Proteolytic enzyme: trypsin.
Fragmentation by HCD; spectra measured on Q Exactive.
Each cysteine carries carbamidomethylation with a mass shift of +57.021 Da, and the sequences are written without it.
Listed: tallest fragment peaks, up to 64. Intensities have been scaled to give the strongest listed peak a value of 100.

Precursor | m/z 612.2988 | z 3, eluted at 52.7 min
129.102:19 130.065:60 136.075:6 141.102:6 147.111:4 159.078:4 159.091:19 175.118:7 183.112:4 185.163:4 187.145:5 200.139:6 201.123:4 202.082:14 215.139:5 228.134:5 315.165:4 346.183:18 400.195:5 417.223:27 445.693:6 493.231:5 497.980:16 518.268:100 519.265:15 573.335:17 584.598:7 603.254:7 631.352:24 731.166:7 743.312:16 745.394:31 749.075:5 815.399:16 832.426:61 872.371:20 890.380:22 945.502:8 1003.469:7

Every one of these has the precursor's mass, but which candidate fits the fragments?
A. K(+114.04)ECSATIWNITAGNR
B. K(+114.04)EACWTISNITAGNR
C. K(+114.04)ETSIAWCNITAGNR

Answer: B
Series b and y, matched ions: 6 for A, 12 for B and 6 for C.

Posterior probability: 0.99
Assigned peaks: {"175.118": "y1 +R", "346.183": "y3 +GN", "417.223": "y4 +A", "518.268": "y5 +T", "631.352": "y6 +I", "745.394": "y7 +N", "832.426": "y8 +S", "945.502": "y9 +I", "603.254": "b4", "890.380": "b6 +WT", "445.693": "b6 2+", "1003.469": "b7 +I", "400.195": "y4-NH3", "815.399": "y8-NH3", "872.371": "b6-H2O", "493.231": "b7-H2O 2+", "183.112": "internal IS-H2O", "187.145": "internal TI-CO", "200.139": "internal NI-CO", "201.123": "internal IS", "202.082": "internal SN", "215.139": "internal TI", "228.134": "internal NI", "315.165": "internal ISN", "159.091": "W immonium"}